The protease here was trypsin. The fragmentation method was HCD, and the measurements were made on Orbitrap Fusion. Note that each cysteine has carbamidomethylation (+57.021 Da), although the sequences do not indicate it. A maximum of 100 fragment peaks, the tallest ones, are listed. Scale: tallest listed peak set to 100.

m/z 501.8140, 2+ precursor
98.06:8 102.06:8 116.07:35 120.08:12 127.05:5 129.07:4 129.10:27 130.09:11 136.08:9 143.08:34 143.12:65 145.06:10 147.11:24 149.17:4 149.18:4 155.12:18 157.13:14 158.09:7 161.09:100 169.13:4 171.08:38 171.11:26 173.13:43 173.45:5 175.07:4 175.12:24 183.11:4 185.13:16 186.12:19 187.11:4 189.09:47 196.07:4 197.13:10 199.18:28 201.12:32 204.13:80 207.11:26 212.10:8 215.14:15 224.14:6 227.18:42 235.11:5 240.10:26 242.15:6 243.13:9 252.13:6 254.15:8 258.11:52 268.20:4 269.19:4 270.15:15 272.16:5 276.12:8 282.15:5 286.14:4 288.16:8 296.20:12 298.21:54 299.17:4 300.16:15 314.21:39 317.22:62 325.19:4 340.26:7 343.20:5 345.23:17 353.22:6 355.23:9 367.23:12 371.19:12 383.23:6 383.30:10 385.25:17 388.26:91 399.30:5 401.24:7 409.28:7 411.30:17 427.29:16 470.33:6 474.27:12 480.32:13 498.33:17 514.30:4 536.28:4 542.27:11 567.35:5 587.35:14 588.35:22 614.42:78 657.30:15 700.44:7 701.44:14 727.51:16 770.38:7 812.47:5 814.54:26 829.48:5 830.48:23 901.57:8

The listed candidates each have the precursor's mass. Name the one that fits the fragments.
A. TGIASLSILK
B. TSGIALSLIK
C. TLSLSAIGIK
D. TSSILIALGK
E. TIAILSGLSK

TSSILIALGK, choice D.

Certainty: 99%
Assigned peaks: {"129.10": "y(1)-18", "130.09": "y(1)-17", "147.11": "y(1)", "161.09": "a(2)", "171.08": "b(2)-18", "186.12": "y(2)-18", "187.11": "y(2)-17", "189.09": "b(2)", "204.13": "y(2)", "242.15": "int(ALG)", "258.11": "b(3)-18", "270.15": "int(SSI-18)", "276.12": "b(3)", "288.16": "int(SSI)", "296.20": "int(SIL-18)", "298.21": "int(LIA)", "314.21": "int(SIL)", "317.22": "y(3)", "340.26": "int(ILI)", "355.23": "int(IALG)", "371.19": "b(4)-18", "388.26": "y(4)", "401.24": "int(SSIL)", "411.30": "int(ILIA)", "427.29": "int(SILI)", "614.42": "y(6)", "727.51": "y(7)", "814.54": "y(8)", "901.57": "y(9)"}
Likely co-fragmented peptide: GIEIIEGLR (2+), giving b(2) 171.11, y(1) 175.12, b(3) 300.16, y(3) 345.23, y(4) 474.27, y(5) 587.35, y(6) 700.44, y(7) 829.48